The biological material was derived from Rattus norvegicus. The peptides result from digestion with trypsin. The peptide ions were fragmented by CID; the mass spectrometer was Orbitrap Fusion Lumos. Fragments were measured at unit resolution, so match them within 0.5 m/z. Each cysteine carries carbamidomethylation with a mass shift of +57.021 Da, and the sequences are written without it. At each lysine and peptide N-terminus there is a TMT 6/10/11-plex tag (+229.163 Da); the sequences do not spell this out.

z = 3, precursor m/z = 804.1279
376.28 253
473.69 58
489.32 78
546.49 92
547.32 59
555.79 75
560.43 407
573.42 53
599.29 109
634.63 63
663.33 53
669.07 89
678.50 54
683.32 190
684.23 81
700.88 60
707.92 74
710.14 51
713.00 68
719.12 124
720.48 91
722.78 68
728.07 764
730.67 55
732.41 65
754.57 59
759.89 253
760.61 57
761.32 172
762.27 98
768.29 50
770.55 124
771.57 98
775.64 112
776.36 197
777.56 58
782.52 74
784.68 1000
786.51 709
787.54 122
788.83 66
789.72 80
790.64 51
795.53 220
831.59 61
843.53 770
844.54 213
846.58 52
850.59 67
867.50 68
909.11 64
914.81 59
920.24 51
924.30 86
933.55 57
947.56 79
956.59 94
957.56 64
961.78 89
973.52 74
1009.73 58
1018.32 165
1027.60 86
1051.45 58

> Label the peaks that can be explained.
376.28 y1 +K | 546.49 y3 +GL | 843.53 y6 +PSL | 956.59 y7 +I | 1027.60 y8 +A | 947.56 y15++ | 761.32 b5 | 973.52 b7 +VL | 555.79 b8++ +H | 599.29 b9++ +S | 728.07 b11++ +WA | 784.68 b12++ +I | 961.78 b16++ | 1018.32 b17++ +L | 683.32 b10-H2O++ | 762.27 b5 13C | 844.54 y6 13C | 957.56 y7 13C

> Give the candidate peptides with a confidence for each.
ISSEDVLHSWAIPSLGLK
Chance of being right: 0.99

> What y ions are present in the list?
y1, y3, y6, y7, y8 and y15.